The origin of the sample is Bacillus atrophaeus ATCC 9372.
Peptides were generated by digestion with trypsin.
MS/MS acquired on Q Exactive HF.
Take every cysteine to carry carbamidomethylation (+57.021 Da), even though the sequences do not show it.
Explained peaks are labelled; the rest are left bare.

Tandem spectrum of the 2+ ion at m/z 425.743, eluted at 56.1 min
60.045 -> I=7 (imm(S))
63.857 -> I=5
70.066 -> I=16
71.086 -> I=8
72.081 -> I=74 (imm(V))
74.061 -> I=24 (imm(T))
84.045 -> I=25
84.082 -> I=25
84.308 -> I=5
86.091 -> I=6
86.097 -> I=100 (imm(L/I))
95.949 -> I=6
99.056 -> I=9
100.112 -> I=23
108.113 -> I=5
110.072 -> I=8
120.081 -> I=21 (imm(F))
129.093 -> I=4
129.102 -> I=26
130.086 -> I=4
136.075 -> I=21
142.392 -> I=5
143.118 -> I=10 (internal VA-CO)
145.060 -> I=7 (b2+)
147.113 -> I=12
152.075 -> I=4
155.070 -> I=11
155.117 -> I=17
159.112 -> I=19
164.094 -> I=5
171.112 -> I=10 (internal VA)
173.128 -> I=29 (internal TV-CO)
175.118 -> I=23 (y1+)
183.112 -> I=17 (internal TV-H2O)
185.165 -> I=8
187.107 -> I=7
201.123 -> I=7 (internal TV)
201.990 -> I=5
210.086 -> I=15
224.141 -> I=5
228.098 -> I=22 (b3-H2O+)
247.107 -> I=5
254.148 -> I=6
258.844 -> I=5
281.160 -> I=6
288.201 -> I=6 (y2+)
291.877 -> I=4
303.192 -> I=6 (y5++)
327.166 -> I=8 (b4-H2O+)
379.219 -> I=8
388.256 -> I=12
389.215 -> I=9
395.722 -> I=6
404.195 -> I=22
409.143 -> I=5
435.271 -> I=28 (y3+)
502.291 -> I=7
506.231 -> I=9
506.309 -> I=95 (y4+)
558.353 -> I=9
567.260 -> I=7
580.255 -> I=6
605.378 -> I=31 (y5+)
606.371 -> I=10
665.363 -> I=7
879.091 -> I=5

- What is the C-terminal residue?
  Arginine [R].

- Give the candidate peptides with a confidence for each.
    GSTVAFIR | 99%

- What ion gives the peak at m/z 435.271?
  The signal at m/z 435.271 is annotated y3+: the last 3 residues (FIR), charge 1+.

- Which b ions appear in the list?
  b2.

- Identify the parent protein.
  tetrahydrofolate synthase (BATR1942_11805, A0ABM5LZM0), residues 53 to 60.

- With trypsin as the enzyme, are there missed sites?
  The peptide contains none.